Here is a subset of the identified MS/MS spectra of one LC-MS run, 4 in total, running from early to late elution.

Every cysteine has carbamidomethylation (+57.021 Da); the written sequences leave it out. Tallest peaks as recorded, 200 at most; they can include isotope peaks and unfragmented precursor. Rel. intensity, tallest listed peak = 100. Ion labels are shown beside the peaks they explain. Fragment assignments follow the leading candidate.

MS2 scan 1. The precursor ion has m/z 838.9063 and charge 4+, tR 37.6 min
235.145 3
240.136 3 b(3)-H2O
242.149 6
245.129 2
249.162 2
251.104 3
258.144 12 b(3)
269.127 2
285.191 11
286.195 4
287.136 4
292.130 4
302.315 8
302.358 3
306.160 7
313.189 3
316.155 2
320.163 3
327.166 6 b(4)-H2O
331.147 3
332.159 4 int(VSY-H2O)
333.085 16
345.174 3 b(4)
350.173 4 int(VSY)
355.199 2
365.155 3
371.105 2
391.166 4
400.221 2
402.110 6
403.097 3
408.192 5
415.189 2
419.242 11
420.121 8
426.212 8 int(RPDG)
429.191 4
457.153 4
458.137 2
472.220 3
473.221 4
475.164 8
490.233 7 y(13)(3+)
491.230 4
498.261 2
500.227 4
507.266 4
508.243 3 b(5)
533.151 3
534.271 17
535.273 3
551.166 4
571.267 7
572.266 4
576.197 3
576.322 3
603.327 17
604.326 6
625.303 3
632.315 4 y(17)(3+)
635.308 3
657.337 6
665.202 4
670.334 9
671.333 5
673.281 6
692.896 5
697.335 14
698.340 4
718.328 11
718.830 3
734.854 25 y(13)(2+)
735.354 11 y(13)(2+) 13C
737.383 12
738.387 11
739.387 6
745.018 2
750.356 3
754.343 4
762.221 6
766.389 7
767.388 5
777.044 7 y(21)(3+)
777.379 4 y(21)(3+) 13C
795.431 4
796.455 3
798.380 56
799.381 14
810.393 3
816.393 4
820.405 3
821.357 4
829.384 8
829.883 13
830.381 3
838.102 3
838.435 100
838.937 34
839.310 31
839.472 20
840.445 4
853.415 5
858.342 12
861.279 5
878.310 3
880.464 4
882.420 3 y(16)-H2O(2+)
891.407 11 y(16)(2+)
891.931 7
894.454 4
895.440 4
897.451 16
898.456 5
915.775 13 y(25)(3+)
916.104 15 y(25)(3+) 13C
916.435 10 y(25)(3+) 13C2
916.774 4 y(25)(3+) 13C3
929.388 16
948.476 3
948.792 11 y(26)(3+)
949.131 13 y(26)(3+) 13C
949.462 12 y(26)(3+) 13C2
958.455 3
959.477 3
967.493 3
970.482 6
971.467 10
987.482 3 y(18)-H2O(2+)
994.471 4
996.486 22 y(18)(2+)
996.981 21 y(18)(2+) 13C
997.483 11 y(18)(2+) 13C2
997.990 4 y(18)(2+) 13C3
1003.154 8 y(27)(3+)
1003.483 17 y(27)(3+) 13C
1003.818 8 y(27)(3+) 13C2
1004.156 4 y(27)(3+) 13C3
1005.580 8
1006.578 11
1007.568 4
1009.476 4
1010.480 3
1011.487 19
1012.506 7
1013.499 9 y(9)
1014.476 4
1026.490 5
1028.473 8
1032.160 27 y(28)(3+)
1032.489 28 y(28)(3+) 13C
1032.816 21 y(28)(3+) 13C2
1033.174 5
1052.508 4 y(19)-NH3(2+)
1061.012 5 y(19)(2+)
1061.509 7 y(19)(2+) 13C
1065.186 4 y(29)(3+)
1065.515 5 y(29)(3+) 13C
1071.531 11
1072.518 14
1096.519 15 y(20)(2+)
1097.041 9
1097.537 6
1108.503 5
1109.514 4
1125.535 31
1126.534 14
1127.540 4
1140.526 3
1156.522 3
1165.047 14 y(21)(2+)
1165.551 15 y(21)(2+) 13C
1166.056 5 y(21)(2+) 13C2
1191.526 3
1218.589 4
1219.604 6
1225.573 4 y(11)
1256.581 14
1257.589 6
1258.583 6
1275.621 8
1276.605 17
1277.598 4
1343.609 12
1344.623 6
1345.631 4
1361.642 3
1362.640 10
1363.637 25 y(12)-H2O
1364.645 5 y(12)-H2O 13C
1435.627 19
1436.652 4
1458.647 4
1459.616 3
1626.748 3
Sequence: SAVSYVTSEVHAEPLPTDSRPDGTTESVTYR as its M+1 isotope (prob. 90%)

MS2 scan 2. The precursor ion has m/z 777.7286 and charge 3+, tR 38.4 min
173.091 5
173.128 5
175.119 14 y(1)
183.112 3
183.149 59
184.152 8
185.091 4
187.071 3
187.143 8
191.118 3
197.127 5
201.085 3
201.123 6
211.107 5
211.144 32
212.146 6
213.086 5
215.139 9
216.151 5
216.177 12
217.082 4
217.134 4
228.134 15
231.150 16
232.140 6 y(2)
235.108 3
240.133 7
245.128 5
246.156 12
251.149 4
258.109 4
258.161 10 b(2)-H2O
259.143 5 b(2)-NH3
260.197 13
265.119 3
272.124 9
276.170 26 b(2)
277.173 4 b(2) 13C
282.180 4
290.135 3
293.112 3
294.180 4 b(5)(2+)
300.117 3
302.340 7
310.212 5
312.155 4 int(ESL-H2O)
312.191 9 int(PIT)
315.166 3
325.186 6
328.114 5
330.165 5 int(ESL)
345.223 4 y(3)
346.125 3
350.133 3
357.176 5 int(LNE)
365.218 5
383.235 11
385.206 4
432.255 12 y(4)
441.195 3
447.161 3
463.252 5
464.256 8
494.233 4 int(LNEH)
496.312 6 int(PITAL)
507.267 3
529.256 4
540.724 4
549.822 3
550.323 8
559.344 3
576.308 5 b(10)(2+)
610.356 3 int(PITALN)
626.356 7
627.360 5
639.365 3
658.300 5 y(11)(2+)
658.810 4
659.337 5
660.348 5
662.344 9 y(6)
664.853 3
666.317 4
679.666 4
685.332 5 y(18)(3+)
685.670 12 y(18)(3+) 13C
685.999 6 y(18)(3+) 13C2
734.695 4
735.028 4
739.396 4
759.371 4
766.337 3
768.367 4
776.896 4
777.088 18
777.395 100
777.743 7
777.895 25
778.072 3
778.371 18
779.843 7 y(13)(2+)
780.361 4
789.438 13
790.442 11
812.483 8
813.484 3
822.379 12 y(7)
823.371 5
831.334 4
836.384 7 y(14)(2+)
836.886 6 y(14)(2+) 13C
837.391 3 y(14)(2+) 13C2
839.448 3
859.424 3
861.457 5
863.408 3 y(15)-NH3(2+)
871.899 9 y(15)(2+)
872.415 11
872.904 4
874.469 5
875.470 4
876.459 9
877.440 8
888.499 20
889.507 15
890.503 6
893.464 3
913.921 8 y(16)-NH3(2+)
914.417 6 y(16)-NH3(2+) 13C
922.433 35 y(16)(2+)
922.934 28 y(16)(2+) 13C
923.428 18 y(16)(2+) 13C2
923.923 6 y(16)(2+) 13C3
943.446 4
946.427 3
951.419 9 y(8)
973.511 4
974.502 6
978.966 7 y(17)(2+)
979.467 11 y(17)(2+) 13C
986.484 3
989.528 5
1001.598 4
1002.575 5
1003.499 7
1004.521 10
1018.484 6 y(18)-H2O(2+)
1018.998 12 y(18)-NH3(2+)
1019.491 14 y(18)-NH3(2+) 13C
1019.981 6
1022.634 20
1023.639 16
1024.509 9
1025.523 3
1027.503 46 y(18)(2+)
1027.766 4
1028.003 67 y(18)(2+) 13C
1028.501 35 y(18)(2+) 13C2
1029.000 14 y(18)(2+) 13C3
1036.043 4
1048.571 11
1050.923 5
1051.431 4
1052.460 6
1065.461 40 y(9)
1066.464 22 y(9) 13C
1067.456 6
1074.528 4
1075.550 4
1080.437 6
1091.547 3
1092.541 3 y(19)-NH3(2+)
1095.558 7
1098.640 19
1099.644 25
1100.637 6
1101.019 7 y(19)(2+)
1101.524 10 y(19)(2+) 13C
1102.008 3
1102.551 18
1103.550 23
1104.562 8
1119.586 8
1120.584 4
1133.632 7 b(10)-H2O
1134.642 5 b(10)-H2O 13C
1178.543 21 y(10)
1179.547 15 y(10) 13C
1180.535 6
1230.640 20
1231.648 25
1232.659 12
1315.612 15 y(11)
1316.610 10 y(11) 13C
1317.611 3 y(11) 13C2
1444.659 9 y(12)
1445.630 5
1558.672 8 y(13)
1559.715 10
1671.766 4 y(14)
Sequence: KFPITALNEHINECTESLGR as its M+2 isotope (prob. 99%)

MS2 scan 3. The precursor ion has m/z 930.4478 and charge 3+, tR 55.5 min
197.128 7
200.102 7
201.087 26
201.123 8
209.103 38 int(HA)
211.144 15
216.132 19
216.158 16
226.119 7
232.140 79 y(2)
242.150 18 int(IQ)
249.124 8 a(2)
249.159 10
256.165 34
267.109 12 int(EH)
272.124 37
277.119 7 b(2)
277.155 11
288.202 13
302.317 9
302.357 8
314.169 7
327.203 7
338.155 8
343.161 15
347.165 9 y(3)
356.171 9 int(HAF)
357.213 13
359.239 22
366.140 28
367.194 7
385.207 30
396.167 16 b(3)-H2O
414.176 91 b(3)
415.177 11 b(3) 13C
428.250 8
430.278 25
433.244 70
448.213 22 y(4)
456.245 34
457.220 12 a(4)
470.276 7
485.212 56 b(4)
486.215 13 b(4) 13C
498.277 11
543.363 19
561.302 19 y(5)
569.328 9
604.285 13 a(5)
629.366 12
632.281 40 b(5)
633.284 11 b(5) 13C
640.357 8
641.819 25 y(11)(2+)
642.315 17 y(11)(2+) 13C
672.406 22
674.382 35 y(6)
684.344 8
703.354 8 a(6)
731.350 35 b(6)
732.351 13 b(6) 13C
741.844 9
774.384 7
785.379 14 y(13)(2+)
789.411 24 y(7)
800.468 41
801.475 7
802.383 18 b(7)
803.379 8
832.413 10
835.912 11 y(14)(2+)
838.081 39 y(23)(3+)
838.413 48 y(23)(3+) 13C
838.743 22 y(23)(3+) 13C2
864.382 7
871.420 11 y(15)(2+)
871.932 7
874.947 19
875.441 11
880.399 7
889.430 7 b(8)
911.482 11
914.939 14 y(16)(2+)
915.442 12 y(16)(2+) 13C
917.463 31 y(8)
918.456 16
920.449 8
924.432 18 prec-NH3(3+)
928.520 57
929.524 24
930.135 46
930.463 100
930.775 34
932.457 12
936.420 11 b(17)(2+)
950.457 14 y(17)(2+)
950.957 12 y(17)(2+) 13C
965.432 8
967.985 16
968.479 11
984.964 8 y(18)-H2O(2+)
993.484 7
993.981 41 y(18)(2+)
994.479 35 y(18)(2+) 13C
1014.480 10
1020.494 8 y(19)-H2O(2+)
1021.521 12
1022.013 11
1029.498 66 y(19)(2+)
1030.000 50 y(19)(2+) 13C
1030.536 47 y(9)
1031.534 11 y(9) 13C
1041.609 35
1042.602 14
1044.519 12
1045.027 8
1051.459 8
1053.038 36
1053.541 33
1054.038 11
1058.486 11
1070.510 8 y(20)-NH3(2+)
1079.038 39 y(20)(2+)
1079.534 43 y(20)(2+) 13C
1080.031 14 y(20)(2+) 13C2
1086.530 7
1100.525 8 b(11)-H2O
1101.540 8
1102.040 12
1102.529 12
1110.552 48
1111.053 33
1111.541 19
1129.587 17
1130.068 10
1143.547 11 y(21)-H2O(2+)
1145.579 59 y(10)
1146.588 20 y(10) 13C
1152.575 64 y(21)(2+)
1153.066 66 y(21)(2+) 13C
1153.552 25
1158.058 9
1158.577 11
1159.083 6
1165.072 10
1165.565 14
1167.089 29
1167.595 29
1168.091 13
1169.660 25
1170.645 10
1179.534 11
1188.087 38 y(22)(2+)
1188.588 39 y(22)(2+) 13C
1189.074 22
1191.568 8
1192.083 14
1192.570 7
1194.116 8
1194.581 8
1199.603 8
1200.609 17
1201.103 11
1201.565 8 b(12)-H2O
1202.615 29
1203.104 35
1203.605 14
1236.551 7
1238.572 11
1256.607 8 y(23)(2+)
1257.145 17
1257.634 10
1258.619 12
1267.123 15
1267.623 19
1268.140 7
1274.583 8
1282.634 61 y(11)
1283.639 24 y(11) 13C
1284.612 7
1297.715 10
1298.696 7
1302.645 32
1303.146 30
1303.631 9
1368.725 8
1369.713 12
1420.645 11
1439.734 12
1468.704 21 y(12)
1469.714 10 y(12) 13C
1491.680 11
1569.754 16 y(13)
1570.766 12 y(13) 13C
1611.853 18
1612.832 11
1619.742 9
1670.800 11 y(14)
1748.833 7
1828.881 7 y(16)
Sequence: FEHAFVASASATTWHDIQDIITDGR as its M+1 isotope (prob. 99%)

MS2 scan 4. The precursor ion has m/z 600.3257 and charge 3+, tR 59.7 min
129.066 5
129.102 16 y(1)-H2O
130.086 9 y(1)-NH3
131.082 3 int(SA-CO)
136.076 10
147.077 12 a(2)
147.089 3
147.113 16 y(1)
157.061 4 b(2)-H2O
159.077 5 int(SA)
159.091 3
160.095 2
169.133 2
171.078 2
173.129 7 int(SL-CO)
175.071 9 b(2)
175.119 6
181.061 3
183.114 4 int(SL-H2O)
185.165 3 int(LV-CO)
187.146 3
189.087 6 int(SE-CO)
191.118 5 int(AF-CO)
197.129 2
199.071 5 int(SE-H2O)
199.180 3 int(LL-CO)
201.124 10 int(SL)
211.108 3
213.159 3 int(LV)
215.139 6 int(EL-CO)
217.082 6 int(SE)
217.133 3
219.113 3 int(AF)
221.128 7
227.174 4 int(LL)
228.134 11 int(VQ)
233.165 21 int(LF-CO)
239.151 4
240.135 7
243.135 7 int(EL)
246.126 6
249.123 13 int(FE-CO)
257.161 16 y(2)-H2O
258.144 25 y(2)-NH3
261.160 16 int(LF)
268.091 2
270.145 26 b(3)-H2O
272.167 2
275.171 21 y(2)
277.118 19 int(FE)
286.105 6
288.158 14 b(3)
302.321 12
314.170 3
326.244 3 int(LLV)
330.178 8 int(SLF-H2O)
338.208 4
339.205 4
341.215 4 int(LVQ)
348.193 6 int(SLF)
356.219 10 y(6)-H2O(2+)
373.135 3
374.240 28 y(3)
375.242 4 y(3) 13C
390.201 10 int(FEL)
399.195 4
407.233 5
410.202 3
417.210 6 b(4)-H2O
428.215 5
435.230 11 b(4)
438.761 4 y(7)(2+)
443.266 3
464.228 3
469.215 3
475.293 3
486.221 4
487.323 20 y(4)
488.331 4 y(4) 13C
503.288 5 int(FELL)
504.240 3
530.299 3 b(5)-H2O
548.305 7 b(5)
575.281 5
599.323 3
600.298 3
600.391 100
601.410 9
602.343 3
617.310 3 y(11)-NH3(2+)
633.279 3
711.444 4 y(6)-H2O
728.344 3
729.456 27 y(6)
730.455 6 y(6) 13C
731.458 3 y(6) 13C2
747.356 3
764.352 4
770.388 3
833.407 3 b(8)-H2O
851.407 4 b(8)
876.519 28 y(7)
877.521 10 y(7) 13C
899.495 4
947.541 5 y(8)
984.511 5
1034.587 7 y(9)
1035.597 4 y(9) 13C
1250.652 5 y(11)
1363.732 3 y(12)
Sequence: SSLFLSESAFELLVQK as its M+1 isotope (prob. 99%)
Species: Giardia duodenalis

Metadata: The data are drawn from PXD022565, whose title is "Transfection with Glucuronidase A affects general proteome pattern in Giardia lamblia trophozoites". Source species: Giardia duodenalis assemblage B. The study tests how stable transfection with a plasmid expressing a foreign gene (E. coli glucuronidase A, GusA, with a puromycin resistance marker) changes the whole proteome of Giardia lamblia WBC6 trophozoites. Untransfected and GusA-transfected trophozoites were compared by label-free shotgun proteomics with three biological replicates each and three repeat injections. Recorded for this sample: strain: WBC6; material: trophozoites; genotype: wild type (untransfected); medium: modified TYI-S-33. Proteins were digested with trypsin. The instrument in this experiment was Q Exactive HF; ions were fragmented by HCD.